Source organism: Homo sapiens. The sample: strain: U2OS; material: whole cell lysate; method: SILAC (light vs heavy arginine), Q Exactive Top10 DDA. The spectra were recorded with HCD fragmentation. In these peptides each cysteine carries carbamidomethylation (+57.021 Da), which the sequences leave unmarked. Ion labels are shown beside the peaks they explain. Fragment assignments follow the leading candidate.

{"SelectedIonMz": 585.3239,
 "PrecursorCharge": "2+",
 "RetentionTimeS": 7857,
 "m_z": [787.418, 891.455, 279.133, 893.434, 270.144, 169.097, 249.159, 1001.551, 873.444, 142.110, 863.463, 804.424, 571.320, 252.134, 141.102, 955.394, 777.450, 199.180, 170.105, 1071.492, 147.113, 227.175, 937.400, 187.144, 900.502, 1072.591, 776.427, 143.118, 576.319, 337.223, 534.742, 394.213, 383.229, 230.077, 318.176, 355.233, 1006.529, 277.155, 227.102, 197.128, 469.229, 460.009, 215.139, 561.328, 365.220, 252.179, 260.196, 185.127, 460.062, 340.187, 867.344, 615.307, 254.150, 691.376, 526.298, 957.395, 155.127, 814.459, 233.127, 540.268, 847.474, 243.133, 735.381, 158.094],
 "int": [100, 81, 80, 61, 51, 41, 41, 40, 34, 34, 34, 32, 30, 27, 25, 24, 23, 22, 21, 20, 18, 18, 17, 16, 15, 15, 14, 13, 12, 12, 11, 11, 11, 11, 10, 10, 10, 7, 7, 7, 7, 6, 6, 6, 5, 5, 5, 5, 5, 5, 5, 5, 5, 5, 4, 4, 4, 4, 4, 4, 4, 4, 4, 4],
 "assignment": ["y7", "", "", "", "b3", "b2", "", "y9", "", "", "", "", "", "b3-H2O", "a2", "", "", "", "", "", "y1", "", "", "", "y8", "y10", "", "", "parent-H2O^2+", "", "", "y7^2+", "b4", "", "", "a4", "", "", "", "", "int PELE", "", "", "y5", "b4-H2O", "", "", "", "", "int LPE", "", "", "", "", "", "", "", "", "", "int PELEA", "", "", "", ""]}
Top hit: PATLPELEATK, very high
PTMs: none | Formula: C52H88N12O18 | Calculated mass: 1168.6340 Da | Error: -0.6 ppm | Precursor neutral mass: 1168.633 Da | Order taken from the database: P5-E6, L7-T10